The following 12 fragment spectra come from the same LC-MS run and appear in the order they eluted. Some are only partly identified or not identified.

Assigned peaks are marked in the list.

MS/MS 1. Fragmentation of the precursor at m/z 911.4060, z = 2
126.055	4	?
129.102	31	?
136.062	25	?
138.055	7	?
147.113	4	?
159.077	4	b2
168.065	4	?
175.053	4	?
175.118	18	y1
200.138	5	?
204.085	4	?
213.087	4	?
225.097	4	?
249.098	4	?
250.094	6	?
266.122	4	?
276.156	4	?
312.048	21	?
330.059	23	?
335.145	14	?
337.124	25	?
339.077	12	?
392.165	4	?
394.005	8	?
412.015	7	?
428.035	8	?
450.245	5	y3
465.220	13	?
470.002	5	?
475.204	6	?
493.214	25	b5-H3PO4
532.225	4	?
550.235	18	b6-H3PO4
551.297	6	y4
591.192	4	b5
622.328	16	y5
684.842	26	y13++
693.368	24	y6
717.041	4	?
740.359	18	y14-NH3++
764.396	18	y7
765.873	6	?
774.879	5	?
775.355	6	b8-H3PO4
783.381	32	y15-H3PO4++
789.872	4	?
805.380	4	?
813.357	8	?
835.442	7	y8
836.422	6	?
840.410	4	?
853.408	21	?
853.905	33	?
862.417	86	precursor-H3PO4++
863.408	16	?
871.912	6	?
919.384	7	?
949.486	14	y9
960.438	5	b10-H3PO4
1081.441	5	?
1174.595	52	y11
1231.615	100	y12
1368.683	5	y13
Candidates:
* TGS(ph)QHGPQNAAAATFQR [95%]

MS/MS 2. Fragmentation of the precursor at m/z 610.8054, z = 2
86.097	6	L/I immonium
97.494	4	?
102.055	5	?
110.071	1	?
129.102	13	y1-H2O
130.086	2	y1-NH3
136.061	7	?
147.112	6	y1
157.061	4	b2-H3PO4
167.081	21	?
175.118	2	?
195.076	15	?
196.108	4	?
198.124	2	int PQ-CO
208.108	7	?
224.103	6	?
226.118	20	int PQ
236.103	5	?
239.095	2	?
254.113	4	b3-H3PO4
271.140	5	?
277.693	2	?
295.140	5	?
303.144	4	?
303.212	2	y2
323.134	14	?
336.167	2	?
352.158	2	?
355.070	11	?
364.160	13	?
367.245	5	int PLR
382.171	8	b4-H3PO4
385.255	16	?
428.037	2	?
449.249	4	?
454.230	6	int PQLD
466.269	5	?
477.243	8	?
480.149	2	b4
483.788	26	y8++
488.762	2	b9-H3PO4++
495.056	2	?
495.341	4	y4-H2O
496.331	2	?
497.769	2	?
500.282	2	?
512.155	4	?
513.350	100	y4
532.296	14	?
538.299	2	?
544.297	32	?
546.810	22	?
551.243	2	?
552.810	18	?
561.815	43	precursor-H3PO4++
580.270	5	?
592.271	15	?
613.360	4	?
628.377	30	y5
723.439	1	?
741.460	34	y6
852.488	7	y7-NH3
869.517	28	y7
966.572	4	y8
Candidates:
* SS(ph)PQLDPLRK [65%]
* S(ph)SPQLDPLRK [35%]
Positional isomers that this scan does not fully resolve.

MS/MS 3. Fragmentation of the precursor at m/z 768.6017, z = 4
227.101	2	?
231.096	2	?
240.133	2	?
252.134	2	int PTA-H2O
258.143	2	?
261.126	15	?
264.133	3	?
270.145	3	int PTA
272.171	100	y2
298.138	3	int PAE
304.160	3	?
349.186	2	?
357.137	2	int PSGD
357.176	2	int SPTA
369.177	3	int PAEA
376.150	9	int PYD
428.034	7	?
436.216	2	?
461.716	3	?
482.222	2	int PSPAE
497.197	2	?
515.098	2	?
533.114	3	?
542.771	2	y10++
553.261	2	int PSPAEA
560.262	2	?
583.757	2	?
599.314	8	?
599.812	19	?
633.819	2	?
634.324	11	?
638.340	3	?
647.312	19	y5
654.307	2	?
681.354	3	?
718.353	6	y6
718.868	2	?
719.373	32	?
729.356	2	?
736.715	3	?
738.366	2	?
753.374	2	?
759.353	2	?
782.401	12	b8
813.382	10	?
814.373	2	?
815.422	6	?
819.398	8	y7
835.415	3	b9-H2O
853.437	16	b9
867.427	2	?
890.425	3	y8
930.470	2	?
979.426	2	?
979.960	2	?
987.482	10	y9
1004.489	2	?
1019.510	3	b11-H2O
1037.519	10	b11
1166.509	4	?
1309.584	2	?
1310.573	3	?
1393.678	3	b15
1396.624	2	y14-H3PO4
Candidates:
* ATKPSPAEAPSPTASPSGDAS(ph)PPATAPYDPR [75%]
* ATKPSPAEAPSPTAS(ph)PSGDASPPATAPYDPR [10%]
* ATKPSPAEAPSPTASPS(ph)GDASPPATAPYDPR [5%]
Positional isomers that this scan does not fully resolve.

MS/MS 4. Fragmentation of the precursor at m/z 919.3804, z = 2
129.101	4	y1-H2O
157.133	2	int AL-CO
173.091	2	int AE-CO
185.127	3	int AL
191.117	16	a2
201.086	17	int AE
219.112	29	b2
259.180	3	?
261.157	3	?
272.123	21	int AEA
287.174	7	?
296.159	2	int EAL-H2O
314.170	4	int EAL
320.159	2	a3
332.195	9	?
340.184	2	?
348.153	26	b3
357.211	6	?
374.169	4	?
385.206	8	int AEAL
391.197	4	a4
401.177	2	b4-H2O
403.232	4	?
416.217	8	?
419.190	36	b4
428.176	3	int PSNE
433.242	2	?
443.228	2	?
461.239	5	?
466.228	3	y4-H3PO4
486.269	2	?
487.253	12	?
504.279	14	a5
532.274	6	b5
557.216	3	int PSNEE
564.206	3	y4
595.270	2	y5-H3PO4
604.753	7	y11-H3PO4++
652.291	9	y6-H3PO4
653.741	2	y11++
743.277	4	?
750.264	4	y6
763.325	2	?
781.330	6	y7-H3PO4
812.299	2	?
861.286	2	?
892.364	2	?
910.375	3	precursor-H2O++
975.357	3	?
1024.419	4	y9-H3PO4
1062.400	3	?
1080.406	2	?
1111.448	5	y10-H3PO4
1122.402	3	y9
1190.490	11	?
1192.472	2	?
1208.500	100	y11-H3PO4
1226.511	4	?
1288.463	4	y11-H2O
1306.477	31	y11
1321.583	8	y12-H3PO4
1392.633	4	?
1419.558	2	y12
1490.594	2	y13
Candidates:
* FAEALPSNEEGESYS(ph)K [65%]
* FAEALPSNEEGES(ph)YSK [35%]
Positional isomers that this scan does not fully resolve.

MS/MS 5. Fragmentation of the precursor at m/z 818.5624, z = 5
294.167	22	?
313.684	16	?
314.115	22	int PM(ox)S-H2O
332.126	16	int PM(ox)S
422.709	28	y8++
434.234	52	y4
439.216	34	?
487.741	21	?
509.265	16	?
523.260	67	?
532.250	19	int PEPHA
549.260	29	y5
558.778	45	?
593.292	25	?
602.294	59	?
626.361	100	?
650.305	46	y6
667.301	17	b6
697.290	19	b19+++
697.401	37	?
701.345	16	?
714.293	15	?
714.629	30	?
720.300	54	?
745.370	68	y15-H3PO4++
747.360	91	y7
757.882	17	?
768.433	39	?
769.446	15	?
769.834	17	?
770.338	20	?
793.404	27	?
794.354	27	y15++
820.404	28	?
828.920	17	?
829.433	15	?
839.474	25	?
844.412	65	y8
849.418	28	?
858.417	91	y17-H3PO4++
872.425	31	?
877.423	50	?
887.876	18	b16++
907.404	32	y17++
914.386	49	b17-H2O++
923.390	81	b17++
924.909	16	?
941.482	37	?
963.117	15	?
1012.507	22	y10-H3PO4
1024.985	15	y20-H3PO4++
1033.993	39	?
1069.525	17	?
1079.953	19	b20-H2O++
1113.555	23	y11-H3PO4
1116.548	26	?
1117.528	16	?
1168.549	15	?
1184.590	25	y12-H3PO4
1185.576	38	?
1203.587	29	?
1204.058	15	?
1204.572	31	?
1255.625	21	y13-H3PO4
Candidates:
* EETGHLMQAEDTSHHAAPM(ox)SVPEPHAATVS(ph)PPTDGTTR [80%]
* EETGHLMQAEDTSHHAAPM(ox)SVPEPHAAT(ph)VSPPTDGTTR [5%]
Positional isomers that this scan does not fully resolve.

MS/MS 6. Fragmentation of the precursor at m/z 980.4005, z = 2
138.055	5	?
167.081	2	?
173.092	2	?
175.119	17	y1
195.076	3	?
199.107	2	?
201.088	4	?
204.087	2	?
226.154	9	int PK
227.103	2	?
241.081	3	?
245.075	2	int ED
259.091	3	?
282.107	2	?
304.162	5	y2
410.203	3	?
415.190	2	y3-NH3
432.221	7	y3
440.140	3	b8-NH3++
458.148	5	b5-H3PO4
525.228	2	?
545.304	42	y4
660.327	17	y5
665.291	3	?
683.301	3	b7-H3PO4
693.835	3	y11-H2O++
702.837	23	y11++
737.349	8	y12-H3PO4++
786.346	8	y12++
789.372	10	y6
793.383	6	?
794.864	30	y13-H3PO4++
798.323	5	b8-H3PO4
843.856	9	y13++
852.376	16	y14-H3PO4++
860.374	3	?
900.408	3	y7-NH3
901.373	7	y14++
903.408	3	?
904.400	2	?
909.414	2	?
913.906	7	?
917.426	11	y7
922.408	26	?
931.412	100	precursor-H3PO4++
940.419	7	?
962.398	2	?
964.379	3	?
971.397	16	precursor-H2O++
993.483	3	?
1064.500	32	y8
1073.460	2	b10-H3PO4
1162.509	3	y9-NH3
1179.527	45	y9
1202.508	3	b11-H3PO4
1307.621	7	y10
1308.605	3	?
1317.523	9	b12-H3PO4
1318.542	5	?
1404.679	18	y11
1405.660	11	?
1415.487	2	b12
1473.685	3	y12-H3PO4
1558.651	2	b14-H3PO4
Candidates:
* GTDDS(ph)PKDFQEDLQER [99%]

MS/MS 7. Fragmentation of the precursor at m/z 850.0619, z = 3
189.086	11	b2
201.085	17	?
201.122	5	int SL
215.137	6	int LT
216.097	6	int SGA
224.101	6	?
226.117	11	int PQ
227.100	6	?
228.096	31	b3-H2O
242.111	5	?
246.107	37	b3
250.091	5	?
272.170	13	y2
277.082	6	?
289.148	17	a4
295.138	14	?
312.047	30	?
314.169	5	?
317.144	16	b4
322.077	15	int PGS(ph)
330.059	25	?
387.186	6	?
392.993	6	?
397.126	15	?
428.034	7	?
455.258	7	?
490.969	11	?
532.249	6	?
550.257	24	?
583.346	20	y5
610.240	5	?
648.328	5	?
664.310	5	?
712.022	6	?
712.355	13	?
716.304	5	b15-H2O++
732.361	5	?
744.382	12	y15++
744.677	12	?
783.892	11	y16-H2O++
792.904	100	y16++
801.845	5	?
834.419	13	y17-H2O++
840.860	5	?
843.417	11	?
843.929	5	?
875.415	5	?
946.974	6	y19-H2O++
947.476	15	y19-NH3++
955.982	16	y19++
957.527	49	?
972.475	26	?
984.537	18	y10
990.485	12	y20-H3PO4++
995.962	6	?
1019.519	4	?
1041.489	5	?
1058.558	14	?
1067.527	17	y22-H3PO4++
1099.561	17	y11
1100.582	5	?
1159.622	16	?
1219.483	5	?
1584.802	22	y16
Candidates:
* TSGAPGS(ph)PQTPPGPHDSGGSLPLTPR [45%]
* TSGAPGSPQT(ph)PPGPHDSGGSLPLTPR [45%]
Positional isomers that this scan does not fully resolve.

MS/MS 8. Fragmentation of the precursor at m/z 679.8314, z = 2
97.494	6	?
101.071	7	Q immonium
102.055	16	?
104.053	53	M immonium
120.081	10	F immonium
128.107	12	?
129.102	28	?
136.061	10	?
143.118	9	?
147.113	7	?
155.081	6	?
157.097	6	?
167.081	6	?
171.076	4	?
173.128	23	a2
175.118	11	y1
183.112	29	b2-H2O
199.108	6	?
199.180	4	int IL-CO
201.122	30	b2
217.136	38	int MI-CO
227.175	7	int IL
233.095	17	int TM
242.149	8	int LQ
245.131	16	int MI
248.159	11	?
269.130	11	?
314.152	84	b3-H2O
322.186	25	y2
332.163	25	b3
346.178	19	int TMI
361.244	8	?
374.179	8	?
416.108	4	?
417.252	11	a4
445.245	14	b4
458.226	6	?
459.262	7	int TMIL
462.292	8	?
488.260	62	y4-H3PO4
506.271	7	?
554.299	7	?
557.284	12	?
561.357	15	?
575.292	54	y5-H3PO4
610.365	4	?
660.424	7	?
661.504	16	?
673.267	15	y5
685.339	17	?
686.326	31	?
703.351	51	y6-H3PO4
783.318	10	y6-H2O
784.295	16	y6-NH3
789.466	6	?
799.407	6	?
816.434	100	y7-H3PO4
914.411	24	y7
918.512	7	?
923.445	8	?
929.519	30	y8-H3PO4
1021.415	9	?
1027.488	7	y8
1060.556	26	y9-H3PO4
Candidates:
* VTMILQSPS(ph)FR [65%]
* VTMILQS(ph)PSFR [30%]
Positional isomers that this scan does not fully resolve.

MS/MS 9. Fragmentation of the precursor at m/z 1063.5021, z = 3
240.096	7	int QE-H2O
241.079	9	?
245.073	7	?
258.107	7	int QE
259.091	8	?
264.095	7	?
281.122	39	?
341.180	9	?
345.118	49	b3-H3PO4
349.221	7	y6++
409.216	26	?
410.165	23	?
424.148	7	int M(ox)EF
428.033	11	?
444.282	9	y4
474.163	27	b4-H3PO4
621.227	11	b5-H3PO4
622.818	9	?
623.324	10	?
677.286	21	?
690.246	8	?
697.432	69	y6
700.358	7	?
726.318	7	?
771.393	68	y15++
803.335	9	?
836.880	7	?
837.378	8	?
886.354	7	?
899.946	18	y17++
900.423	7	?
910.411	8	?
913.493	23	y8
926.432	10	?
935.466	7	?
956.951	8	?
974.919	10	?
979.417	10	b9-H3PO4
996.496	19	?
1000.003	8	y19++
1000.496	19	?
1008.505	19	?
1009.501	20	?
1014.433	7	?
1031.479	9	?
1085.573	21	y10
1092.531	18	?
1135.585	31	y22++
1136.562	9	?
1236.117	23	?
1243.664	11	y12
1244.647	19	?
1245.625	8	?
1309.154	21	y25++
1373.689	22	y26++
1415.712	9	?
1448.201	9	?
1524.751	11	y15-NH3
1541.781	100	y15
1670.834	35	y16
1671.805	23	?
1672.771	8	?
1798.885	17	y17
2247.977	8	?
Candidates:
* S(ph)QM(ox)EFSISALSIQEPSNGTTASEPRPLSK [90%]

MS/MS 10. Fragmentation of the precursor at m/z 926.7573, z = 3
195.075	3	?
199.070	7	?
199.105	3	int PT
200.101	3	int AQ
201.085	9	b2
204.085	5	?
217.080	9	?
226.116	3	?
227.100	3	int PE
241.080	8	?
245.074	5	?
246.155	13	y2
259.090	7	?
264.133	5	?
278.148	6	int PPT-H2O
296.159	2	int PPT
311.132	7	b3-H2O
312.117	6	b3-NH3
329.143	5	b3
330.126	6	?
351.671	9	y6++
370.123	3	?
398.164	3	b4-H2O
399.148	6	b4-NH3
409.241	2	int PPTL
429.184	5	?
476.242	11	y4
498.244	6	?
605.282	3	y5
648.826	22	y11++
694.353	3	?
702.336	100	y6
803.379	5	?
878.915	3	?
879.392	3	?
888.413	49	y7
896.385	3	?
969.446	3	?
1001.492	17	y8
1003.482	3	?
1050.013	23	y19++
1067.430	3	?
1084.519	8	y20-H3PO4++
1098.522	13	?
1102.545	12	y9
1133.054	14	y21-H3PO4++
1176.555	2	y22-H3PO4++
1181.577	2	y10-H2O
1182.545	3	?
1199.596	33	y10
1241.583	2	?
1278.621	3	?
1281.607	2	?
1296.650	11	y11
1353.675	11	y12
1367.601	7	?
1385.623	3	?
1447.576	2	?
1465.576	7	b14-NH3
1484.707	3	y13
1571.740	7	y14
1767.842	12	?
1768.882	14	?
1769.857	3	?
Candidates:
* EAQSPS(ph)PPHPVSMGPPTLWPETEAR [99%]

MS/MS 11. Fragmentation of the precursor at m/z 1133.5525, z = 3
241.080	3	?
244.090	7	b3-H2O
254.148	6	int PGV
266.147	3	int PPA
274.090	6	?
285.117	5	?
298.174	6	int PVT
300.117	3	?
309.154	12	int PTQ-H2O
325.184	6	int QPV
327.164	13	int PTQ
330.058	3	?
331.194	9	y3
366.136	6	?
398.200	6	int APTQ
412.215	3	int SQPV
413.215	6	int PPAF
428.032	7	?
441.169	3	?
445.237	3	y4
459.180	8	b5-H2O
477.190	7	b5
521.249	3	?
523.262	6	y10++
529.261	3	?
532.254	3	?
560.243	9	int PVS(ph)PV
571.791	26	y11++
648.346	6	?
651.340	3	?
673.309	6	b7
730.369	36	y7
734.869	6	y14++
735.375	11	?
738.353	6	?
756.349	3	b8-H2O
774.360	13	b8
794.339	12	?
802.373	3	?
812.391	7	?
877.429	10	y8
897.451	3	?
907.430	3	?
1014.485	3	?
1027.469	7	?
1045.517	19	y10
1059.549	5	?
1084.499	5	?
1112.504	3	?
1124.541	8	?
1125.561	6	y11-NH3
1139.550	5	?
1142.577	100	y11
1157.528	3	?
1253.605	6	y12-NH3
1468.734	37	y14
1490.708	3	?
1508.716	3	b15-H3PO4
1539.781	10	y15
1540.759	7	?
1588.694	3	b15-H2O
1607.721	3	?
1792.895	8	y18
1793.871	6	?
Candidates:
* SSSSQPVTPVS(ph)PVWSPGVAPTQPPAFPTSNPSK [60%]
* SSSSQPVTPVSPVWS(ph)PGVAPTQPPAFPTSNPSK [30%]
Positional isomers that this scan does not fully resolve.

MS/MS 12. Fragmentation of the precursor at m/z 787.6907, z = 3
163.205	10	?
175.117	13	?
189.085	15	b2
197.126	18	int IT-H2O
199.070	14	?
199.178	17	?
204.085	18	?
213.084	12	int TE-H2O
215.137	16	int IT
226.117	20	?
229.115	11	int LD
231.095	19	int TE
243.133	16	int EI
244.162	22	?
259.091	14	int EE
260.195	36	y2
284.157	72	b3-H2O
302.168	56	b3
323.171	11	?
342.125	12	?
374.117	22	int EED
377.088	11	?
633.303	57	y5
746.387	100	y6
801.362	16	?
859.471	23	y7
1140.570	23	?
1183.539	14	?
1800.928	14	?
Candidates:
* TSLITEEEDS(ph)TSEILDEELK [35%]
* TSLITEEEDSTS(ph)EILDEELK [30%]
* TSLITEEEDST(ph)SEILDEELK [20%]
* something else [15%]
Positional isomers that this scan does not fully resolve.

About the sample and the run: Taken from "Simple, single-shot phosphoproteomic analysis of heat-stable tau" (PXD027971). Species in the dataset: Macaca mulatta and Rattus norvegicus. Conditions of this sample: material: dorsolateral prefrontal cortex; time: 7 years of age; age group: young; extract: heat-stable fraction, TiO2 phosphopeptide enrichment. Proteins were subjected to digestion with trypsin. Spectra were acquired on Q Exactive.